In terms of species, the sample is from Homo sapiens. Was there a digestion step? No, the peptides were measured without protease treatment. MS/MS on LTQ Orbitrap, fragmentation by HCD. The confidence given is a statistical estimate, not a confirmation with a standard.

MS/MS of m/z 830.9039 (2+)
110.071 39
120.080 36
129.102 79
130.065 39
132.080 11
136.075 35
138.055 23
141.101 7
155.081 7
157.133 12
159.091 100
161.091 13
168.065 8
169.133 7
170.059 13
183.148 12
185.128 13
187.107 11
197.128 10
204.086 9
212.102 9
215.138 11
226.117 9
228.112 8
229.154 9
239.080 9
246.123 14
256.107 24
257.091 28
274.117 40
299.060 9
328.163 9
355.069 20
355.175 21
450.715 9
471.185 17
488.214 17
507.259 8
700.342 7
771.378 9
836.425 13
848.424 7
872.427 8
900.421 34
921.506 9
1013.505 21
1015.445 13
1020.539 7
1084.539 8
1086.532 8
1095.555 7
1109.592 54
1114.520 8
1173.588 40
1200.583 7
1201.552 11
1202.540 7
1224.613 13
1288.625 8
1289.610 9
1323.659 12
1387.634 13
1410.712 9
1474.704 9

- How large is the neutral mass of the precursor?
  By the relation M = (m/z − 1.00728) × 2, M is 1659.793 Da.

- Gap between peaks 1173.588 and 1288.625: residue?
  They sit 115.037 apart, and that matches aspartate (D) (residue mass 115.027).

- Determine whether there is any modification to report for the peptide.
  Yes, the following: oxidation on M10.

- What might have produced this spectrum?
  WSVDPLDRAM[+15.9949]AELAA
Confidence in the match: very strong

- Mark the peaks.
  161.091 (y(2) +AA), 848.424 (y(8)), 1173.588 (y(11) +PLD), 1288.625 (y(12) +D), 1474.704 (y(14) +SV), 274.117 (b(2) +WS), 488.214 (b(4) +VD), 1387.634 (b(12)), 1109.592 (y(11)-CH4SO), 1224.613 (y(12)-CH4SO), 1410.712 (y(14)-CH4SO), 256.107 (b(2)-H2O), 355.175 (b(3)-H2O), 246.123 (a(2)), 700.342 (PLDRAM[+15.9949] internal), 159.091 (imm W)

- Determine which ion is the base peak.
  The peak at m/z 159.091 is assigned to imm W, which represents the immonium ion of tryptophan.